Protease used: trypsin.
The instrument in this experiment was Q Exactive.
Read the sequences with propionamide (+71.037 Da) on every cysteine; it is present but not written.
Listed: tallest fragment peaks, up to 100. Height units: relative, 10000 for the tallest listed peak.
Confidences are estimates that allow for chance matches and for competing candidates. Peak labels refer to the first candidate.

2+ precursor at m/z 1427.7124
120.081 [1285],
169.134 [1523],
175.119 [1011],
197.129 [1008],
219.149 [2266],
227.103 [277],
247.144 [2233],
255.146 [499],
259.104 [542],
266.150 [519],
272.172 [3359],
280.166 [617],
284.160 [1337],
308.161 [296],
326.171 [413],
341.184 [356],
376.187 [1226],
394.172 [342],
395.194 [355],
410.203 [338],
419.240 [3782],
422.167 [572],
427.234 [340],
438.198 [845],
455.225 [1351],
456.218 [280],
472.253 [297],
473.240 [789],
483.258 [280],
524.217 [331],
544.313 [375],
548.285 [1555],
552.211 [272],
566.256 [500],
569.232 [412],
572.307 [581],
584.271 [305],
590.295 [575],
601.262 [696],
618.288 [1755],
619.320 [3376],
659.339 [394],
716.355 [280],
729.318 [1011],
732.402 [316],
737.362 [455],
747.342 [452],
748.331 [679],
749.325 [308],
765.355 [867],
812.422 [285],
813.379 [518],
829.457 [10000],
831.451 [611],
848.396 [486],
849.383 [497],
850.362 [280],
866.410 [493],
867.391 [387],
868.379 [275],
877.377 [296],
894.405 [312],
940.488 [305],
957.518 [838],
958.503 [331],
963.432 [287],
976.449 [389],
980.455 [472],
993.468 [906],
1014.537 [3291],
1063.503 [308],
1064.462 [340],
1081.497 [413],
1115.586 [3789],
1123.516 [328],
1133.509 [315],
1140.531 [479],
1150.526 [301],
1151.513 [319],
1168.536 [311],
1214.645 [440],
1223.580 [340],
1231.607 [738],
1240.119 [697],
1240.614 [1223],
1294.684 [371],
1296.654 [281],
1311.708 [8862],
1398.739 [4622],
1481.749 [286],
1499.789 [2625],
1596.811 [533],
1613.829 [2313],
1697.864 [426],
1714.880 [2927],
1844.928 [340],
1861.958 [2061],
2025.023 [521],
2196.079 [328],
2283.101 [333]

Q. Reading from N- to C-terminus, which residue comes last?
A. Arginine, symbol R.

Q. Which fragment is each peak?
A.
175.119	y1 +R
272.172	y2 +P
419.240	y3 +F
548.285	y4 +E
619.320	y5 +A
732.402	y6 +I
829.457	y7 +P
957.518	y8 +Q
1014.537	y9 +G
1115.586	y10 +T
1214.645	y11 +V
1311.708	y12 +P
1398.739	y13 +S
1499.789	y14 +T
1613.829	y15 +N
1714.880	y16 +T
1861.958	y17 +F
2025.023	y18 +Y
2196.079	y20 +GN
2283.101	y21 +S
1240.119	y23^2+ +PV
247.144	b2 +FV
376.187	b3 +E
473.240	b4 +P
572.307	b5 +V
659.339	b6 +S
716.355	b7 +G
993.468	b9 +NY
1140.531	b10 +F
255.146	y2-NH3
812.422	y7-NH3
940.488	y8-NH3
1294.684	y12-NH3
1596.811	y15-NH3
1697.864	y16-NH3
1844.928	y17-NH3
1231.607	y23-NH3^2+
455.225	b4-H2O
813.379	b8-NH3
976.449	b9-NH3
1123.516	b10-NH3
1223.580	b11-H2O
219.149	a2
544.313	a5
169.134	int PV-CO
197.129	int PV
227.103	int EP
259.104	int SGN
266.150	int PVS-H2O
284.160	int PVS
308.161	int VEP-H2O
326.171	int VEP
341.184	int PVSG
422.167	int SGNY
483.258	int PVTGQ
618.288	int PVSGNY
120.081	F immonium
1240.614	y23^2+ isotope

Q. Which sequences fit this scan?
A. FVEPVSGNYFTNTSPVTGQPIAEFPR
Estimated probability: 0.99

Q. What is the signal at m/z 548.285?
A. m/z 548.285 is due to y4, that is, the last 4 residues (EFPR), charge 1+.

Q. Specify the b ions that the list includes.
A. b2, b3, b4, b5, b6, b7, b9 and b10.

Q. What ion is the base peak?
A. m/z 829.457 represents y7, namely the last 7 residues (PIAEFPR), charge 1+.